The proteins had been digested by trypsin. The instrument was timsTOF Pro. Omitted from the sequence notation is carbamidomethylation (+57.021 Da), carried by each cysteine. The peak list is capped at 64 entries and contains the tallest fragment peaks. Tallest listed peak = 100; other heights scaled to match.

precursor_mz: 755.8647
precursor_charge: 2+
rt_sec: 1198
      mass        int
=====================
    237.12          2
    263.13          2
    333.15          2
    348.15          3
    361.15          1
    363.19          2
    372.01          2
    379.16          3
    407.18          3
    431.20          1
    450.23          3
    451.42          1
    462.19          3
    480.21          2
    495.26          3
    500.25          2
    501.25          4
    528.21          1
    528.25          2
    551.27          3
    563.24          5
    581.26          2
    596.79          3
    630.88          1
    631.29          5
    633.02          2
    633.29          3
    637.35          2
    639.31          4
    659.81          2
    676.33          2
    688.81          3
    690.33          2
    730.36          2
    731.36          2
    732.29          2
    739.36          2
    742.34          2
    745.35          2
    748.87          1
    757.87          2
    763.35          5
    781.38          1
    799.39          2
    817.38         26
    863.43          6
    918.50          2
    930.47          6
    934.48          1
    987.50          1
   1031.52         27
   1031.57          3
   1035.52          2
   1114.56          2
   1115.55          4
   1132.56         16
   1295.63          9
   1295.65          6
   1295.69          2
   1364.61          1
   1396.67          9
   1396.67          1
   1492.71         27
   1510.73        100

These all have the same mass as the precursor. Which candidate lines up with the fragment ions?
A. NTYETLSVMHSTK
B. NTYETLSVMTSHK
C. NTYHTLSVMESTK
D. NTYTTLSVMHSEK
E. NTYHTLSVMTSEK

Option D: NTYTTLSVMHSEK. Matching the b and y ions to the spectrum gives 5 for A, 5 for B, 8 for C, 15 for D and 9 for E.

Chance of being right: 99%
Explained peaks:
363.19	y(3)+
500.25	y(4)+
631.29	y(5)+
730.36	y(6)+
817.38	y(7)+
930.47	y(8)+
1031.52	y(9)+
1132.56	y(10)+
1295.63	y(11)+
1396.67	y(12)+
379.16	b(3)+
480.21	b(4)+
581.26	b(5)+
781.38	b(7)+
1364.61	b(12)+
799.39	y(7)-H2O+
1114.56	y(10)-H2O+
1115.55	y(10)-NH3+
639.31	y(11)-H2O++
690.33	y(12)-NH3++
361.15	b(3)-H2O+
462.19	b(4)-H2O+
563.24	b(5)-H2O+
676.33	b(6)-H2O+
763.35	b(7)-H2O+
1510.73	precursor+